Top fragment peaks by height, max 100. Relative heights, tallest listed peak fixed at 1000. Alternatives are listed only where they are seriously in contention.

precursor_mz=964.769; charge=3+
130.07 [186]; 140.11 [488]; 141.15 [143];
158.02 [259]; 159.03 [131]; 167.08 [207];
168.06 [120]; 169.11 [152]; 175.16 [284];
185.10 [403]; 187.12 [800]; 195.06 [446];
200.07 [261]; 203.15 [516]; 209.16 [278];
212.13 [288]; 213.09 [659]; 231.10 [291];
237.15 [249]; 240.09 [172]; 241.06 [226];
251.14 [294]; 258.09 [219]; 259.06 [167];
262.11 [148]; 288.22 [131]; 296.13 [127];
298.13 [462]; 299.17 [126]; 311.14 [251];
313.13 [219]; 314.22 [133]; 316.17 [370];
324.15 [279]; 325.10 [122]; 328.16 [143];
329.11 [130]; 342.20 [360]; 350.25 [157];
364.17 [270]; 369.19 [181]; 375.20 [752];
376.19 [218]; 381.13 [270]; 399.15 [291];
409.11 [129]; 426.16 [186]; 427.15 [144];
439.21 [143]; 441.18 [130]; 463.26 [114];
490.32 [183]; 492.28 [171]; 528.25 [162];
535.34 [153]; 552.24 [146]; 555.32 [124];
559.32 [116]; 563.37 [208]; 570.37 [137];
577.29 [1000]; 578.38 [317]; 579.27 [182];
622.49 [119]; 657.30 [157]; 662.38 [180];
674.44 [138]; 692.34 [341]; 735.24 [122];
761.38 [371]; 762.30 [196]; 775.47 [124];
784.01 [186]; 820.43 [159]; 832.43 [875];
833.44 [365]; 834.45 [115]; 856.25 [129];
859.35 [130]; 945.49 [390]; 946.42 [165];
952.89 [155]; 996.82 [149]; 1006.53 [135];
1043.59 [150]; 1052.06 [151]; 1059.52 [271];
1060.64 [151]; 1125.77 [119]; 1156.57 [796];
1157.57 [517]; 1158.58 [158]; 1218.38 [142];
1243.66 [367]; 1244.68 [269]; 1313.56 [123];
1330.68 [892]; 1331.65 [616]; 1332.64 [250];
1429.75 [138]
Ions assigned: 175.16 = y1 +R | 262.11 = y2 +S | 375.20 = y3 +L | 490.32 = y4 +D | 577.29 = y5 +S | 692.34 = y6 +D | 859.35 = y7 +S(+79.97) | 1043.59 = y9 +LA | 231.10 = b2 +ET | 559.32 = y5-18 | 761.38 = y7-98 | 832.43 = y8-98 | 945.49 = y9-98 | 1059.52 = y10-98 | 1156.57 = y11-98 | 1243.66 = y12-98 | 622.49 = y12-98^2 | 784.01 = y15-98^2 | 213.09 = b2-18 | 399.15 = b4-18 | 1052.06 = b20-98^2 | 203.15 = a2 | 376.19 = y3 isotope | 578.38 = y5 isotope | 762.30 = y7-98 isotope | 833.44 = y8-98 isotope | 946.42 = y9-98 isotope | 1060.64 = y10-98 isotope | 1244.68 = y12-98 isotope
Leading candidate: ETEGEEQAQLLHVSSPNLAS(+79.97)DSDLSR
Assignment confidence: near certain, 98%
Could also be: none
Calculated mass: 2891.2822 Da
Organism: Mus musculus
Neutral mass: 2891.285 Da

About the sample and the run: Sample organism: Mus musculus. Spectra were acquired on Orbitrap Fusion Lumos. Expect fragment mass errors of up to 0.5 m/z.